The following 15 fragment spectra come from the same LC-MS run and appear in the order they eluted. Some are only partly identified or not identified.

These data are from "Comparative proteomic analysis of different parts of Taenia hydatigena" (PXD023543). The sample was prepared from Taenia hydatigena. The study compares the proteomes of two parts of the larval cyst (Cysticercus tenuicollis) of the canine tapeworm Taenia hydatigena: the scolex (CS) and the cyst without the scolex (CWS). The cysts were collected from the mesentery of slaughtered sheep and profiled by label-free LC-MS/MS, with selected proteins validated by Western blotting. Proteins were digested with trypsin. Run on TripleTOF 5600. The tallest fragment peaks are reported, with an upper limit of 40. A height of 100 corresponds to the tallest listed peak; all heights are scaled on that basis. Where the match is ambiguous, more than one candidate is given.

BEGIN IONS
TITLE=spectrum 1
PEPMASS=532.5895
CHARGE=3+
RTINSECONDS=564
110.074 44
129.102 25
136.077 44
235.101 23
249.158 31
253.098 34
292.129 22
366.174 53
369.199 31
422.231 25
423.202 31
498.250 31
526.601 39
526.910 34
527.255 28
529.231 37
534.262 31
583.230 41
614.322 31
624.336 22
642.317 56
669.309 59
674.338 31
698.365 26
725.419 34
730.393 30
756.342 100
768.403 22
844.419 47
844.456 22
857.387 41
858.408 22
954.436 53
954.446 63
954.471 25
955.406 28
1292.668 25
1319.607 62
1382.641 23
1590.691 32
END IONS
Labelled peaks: 756.342: y7+; 1319.607: y12+; 669.309: y6+; 642.317: b5+; 366.174: LDH internal; 954.436: y9+; 110.074: H immonium; 136.077: Y immonium; 857.387: y8+; 529.231: b4+; 526.910: prec-NH3+++; 369.199: y3+; 249.158: a2+; 498.250: y4+; 534.262: y10++
Peptide: YLDHLPTSGNEHGR
Probability: 99%
Alternative assignments: none
Mods: none
Calculated monoisotopic mass: 1594.7488 Da
Matched intensity: 49%
Cleavages seen: 8 of 13

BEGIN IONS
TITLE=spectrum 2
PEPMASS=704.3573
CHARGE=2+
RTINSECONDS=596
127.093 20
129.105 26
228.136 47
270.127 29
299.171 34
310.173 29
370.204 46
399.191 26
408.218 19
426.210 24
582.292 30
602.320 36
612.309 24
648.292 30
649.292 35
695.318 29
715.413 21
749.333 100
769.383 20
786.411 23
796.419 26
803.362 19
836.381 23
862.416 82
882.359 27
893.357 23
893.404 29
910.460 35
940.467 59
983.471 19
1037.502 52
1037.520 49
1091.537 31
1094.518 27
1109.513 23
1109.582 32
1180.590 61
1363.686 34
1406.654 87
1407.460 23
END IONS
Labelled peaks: 1180.590: y11+; 228.136: b2+; 370.204: b4+; 910.460: y8+; 299.171: b3+; 1091.537: y10-H2O+; 582.292: y5+; 310.173: y2+; 796.419: y7+; 612.309: b6+
Peptide: VQAAQNTISNAYK
Probability: 90%
Alternative assignments: none
Mods: none
Calculated monoisotopic mass: 1406.7154 Da
Matched intensity: 26%
Cleavages seen: 7 of 12

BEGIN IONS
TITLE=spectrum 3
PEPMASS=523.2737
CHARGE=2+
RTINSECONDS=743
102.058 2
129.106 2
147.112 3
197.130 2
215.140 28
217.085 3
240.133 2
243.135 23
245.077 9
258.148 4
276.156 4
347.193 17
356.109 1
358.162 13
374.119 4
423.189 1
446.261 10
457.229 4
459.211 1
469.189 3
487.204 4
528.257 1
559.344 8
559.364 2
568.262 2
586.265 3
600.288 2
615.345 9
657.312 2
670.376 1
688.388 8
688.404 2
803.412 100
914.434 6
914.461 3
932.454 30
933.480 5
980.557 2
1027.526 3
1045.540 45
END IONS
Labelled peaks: 803.412: y7+; 1045.540: prec+; 932.454: y8+; 215.140: a2+; 243.135: b2+; 347.193: y3+; 358.162: b3+; 446.261: y4+; 245.077: ED internal; 559.344: y5+; 688.388: y6+; 914.434: y8-H2O+; 276.156: y2+; 258.148: y2-H2O+; 487.204: b4+; 374.119: EDE internal; 457.229: DELV internal; 147.112: y1+; 469.189: b4-H2O+; 600.288: b5+; 459.211: a4+; 356.109: EDE-H2O internal; 670.376: y6-H2O+
Peptide: LEDELVAEK
Probability: 99%
Alternative assignments: none
Mods: none
Calculated monoisotopic mass: 1044.5339 Da
Matched intensity: 88%
Cleavages seen: 8 of 8

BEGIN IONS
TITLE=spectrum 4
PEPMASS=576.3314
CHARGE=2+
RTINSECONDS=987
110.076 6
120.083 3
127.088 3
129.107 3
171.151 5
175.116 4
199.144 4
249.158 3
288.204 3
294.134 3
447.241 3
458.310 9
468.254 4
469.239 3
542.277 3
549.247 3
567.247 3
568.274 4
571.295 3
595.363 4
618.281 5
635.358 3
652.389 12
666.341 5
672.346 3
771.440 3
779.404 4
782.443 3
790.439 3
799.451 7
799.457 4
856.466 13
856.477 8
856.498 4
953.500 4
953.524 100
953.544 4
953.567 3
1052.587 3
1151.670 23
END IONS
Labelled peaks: 953.524: y9+; 1151.670: prec+; 652.389: y6+; 458.310: y4+; 856.477: y8+; 171.151: a2+; 199.144: b2+; 175.116: y1+; 595.363: y5+; 799.457: y7+; 782.443: y7-NH3+; 1052.587: y10+; 288.204: y2+; 635.358: y6-NH3+; 120.083: F immonium
Peptide: VVPGFGHAVLR
Probability: 90%
Alternative assignments: none
Mods: none
Calculated monoisotopic mass: 1150.6611 Da
Matched intensity: 65%
Cleavages seen: 9 of 10

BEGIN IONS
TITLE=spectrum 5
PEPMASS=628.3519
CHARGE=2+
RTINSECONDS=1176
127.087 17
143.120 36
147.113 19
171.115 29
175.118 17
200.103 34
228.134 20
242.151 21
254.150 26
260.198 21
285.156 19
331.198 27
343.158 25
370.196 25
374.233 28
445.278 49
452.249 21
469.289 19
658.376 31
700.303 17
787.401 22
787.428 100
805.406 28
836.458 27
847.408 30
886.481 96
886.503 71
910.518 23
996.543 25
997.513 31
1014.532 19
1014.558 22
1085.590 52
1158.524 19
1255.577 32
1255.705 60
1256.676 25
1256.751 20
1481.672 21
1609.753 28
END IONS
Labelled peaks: 787.428: y7+; 886.503: y8+; 1255.705: prec+; 1085.590: y10+; 445.278: y4+; 143.120: a2+; 200.103: AQ internal; 658.376: y6+; 997.513: y9-NH3+; 171.115: b2+; 374.233: y3+; 996.543: y9-H2O+; 1014.558: y9+; 260.198: y2+; 452.249: b5-NH3+; 242.151: b3+; 228.134: QV internal; 147.113: y1+; 285.156: NVA internal
Peptide: GIAQVENVANLK
Probability: 99%
Alternative assignments: none
Mods: none
Calculated monoisotopic mass: 1254.6932 Da
Matched intensity: 55%
Cleavages seen: 9 of 11

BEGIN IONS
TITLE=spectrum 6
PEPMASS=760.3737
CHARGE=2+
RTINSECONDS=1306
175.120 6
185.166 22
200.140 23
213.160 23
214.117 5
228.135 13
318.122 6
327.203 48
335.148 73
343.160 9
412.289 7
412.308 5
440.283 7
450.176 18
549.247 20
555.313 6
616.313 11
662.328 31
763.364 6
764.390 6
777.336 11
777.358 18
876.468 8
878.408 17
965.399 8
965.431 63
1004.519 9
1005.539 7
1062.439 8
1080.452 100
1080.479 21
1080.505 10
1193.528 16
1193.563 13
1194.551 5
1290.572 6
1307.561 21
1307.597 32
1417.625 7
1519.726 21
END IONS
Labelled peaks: 1080.452: y9+; 335.148: y2+; 965.431: y8+; 327.203: b3+; 1307.597: y11+; 662.328: y5+; 200.140: NI-CO internal; 213.160: b2+; 185.166: a2+; 549.247: y4+; 777.358: y6+; 450.176: y3+; 878.408: y7+; 1193.563: y10+; 228.135: NI internal; 343.160: NID internal; 1062.439: y9-H2O+; 440.283: b4+; 412.289: a4+; 318.122: y2-NH3+; 175.120: y1+; 555.313: b5+; 1290.572: y11-NH3+; 214.117: VN internal
Peptide: LVNIDSTDIVDC(cam)R
Probability: 99%
Alternative assignments: none
Mods: carbamidomethylation on C12
Calculated monoisotopic mass: 1518.7348 Da
Matched intensity: 77%
Cleavages seen: 11 of 12

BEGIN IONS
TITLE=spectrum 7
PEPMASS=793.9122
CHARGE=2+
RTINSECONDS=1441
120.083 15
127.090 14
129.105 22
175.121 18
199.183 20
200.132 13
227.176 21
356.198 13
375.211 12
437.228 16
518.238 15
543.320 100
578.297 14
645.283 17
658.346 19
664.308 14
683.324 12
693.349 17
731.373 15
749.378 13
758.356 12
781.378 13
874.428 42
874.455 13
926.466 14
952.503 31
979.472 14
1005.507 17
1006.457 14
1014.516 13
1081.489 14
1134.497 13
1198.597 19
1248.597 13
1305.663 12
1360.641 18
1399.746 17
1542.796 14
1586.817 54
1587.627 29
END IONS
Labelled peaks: 543.320: y5+; 1586.817: prec+; 874.428: y8+; 227.176: b2+; 199.183: a2+; 658.346: y6+; 175.121: y1+; 1360.641: y12+
Peptide: LILNQMSEDPSALR
Probability: 90%
Alternative assignments: none
Mods: none
Calculated monoisotopic mass: 1585.8134 Da
Matched intensity: 37%
Cleavages seen: 5 of 13

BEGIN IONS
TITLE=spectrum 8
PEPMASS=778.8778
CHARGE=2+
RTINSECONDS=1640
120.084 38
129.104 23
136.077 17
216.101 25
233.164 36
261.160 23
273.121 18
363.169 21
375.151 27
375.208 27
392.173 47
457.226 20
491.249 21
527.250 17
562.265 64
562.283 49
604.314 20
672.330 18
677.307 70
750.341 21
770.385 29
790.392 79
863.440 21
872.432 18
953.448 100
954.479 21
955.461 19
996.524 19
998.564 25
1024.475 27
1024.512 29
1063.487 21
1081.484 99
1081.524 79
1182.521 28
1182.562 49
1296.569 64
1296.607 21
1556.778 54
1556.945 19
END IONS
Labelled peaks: 953.448: y8+; 1081.524: y10+; 790.392: y7+; 677.307: y6+; 1182.562: y11+; 562.283: y5+; 392.173: y3+; 120.084: F immonium; 233.164: a2+; 770.385: prec-NH3++; 375.151: y3-NH3+; 375.208: b3+; 1024.475: y9+; 216.101: NT internal; 261.160: b2+; 1063.487: y10-H2O+; 750.341: b7-NH3+; 863.440: b8-NH3+; 363.169: FNT internal; 491.249: y4+; 1296.607: y12+; 604.314: b6+; 273.121: NTG internal; 136.077: Y immonium
Peptide: IFNTGAYIDAVC(cam)GR
Probability: 99%
Alternative assignments: none
Mods: carbamidomethylation on C12
Calculated monoisotopic mass: 1555.7453 Da
Matched intensity: 62%
Cleavages seen: 10 of 13

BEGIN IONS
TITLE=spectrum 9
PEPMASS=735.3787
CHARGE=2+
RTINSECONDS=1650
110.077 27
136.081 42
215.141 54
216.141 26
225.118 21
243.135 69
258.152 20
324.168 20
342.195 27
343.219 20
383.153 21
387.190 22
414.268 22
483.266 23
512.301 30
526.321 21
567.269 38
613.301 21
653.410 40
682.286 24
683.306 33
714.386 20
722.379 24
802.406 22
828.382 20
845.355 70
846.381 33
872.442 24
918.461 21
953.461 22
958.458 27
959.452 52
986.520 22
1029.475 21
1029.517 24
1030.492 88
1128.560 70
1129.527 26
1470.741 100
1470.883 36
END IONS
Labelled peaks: 845.355: y6+; 567.269: y4+; 512.301: b5+; 342.195: b3+; 225.118: b2-H2O+; 1029.475: y8+
Peptide: ELVVALYDYQEK
Probability: 99%
Alternative assignments: none
Mods: none
Calculated monoisotopic mass: 1468.7450 Da
Matched intensity: 15%
Cleavages seen: 5 of 11

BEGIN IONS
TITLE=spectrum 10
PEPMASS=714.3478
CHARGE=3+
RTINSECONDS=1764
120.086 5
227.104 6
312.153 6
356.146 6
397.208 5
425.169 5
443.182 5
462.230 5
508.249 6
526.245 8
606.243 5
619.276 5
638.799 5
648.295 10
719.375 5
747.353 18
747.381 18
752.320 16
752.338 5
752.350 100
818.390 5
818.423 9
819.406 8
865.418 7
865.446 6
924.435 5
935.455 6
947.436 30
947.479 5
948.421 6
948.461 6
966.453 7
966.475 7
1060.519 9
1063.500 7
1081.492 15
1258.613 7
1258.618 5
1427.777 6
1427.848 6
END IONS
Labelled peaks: 752.350: y6+; 947.436: b9+; 747.353: b7+; 1081.492: y9+; 648.295: b6+; 1060.519: b10+; 526.245: y4+; 865.418: y7+; 1063.500: y9-H2O+; 966.475: y8+; 948.461: y8-H2O+; 397.208: y3+; 638.799: b12++; 818.390: b8+; 462.230: b4+
Peptide: KAFDDAVAELDTLPEESYK
Probability: 99%
Alternative assignments: none
Mods: none
Calculated monoisotopic mass: 2140.0212 Da
Matched intensity: 58%
Cleavages seen: 11 of 18

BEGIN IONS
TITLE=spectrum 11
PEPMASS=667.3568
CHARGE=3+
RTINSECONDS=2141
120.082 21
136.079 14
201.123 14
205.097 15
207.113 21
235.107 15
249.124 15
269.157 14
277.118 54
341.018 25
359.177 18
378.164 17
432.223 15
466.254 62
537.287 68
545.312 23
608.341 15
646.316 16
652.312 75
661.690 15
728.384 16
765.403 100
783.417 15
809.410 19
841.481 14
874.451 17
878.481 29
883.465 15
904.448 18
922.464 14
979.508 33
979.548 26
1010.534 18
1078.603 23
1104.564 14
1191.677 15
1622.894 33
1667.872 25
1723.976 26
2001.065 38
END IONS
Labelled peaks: 545.312: y4+; 120.082: F immonium; 207.113: a2+; 1010.534: y8+; 728.384: b14++; 883.465: y16++; 235.107: b2+; 661.690: prec-NH3+++; 783.417: y14++
Peptide: SFVTGAVSQLHNLTQELR
Probability: 60%
Alternative assignments: none

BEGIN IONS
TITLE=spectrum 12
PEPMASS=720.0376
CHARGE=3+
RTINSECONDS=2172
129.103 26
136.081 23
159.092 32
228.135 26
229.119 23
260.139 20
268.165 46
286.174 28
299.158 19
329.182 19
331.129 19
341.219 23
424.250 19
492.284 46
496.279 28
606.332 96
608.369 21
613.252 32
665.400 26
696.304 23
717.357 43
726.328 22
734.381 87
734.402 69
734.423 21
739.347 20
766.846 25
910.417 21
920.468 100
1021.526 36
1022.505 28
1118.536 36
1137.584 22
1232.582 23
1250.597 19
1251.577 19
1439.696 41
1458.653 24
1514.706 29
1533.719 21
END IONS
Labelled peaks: 920.468: y7+; 606.332: y5+; 734.402: y6+; 268.165: b3-H2O+; 492.284: y4+; 717.357: y6-NH3+; 1118.536: y9-NH3+; 1021.526: y8+; 159.092: W immonium; 1514.706: y13-H2O+; 286.174: b3+; 496.279: b5-NH3+; 665.400: b7-H2O+; 228.135: IN internal; 1458.653: y12-NH3+; 341.219: INL internal; 1232.582: y10-H2O+; 1137.584: b11+; 608.369: b6-H2O+; 329.182: TIN internal; 1250.597: y10+
Peptide: LATINLGPQDNTWQNLGFR
Probability: 90%
Alternative assignments: none
Mods: none
Calculated monoisotopic mass: 2157.0967 Da
Matched intensity: 61%
Cleavages seen: 7 of 18

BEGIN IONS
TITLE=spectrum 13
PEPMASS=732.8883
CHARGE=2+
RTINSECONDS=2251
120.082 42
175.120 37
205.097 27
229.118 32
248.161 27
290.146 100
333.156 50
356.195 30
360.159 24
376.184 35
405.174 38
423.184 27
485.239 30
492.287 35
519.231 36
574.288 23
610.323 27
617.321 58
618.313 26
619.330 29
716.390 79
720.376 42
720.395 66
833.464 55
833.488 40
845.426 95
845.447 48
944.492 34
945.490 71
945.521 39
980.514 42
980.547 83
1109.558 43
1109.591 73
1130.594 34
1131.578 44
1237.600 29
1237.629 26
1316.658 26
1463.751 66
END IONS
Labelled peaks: 980.547: y8+; 1109.591: y9+; 720.395: y6+; 120.082: F immonium; 833.488: y7+; 492.287: y4+; 356.195: b3+; 485.239: b4+; 619.330: y10++; 610.323: y10-H2O++; 248.161: y2+; 1237.629: y10+; 360.159: DLM internal
Peptide: INQEFLDLMLTK
Probability: 99%
Alternative assignments: none
Mods: none
Calculated monoisotopic mass: 1463.7694 Da
Matched intensity: 30%
Cleavages seen: 7 of 11

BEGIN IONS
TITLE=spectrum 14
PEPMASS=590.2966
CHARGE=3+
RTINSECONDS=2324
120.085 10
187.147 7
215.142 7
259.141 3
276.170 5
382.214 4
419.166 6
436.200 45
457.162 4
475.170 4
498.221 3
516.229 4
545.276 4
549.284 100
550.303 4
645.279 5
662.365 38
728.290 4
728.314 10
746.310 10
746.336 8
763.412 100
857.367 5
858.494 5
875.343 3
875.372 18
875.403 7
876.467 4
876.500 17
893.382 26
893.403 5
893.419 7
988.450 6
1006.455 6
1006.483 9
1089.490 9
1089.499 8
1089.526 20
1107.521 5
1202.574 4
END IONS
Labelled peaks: 549.284: y4+; 763.412: y6+; 436.200: y3+; 662.365: y5+; 893.382: b8+; 875.372: b8-H2O+; 876.500: y7+; 728.314: b7-H2O+; 746.310: b7+; 1006.483: b9+; 1089.499: b10-H2O+; 215.142: IT internal; 988.450: b9-H2O+; 419.166: y3-NH3+; 1107.521: b10+; 645.279: b6+; 276.170: y2+; 858.494: y7-H2O+; 475.170: TDEE internal; 516.229: b5+; 1202.574: b11-H2O+; 382.214: y6++; 259.141: y2-NH3+; 498.221: b5-H2O+
Peptide: LGTDEETFITILC(cam)TR
Probability: 99%
Alternative assignments: none
Mods: carbamidomethylation on C13
Calculated monoisotopic mass: 1767.8713 Da
Matched intensity: 81%
Cleavages seen: 9 of 14

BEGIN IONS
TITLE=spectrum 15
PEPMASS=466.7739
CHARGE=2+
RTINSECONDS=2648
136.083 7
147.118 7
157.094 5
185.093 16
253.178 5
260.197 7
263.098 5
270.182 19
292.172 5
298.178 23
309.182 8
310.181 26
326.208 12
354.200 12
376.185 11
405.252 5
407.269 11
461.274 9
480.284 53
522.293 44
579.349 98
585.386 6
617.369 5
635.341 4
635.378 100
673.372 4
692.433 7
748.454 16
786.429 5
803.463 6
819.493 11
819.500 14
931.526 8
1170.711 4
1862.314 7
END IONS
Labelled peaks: 635.378: y5+; 522.293: y4+; 298.178: b3+; 270.182: a3+; 185.093: b2+; 748.454: y6+; 819.500: y7+; 407.269: y3+; 376.185: IDF internal; 309.182: y5-H2O++; 260.197: y2+; 617.369: y5-H2O+; 786.429: b7+
Peptide: (ac)-AAIIDFIK
Probability: 99%
Alternative assignments: none
Mods: acetylation on the N-terminus
Calculated monoisotopic mass: 931.5379 Da
Matched intensity: 48%
Cleavages seen: 7 of 7